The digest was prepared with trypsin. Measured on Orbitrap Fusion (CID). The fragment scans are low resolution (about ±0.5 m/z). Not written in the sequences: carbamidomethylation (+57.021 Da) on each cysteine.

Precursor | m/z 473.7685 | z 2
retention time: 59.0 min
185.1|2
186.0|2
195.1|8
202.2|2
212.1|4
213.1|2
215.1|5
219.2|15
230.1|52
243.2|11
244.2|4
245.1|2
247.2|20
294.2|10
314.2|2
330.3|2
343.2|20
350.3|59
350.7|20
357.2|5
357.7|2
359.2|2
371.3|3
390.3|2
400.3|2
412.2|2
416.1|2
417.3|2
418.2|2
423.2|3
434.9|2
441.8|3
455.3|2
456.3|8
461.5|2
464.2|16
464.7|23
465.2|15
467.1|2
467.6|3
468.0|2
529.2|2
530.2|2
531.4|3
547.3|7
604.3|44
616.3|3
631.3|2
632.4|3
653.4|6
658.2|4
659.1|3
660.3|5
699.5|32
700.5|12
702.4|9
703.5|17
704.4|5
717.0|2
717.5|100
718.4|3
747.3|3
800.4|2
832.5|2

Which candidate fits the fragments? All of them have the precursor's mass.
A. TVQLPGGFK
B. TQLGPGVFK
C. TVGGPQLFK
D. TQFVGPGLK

It's B: TQLGPGVFK. Matched b and y ions per candidate: 5 for A, 11 for B, 6 for C and 5 for D.

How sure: 99%
Fragment assignments:
202.2: a2
212.1: b2-H2O
230.1: b2
294.2: y2
343.2: b3
359.2: y7++
400.3: b4
464.7: precursor-H2O++
547.3: y5
604.3: y6
653.4: b7
717.5: y7
718.4: y7 isotope
800.4: b8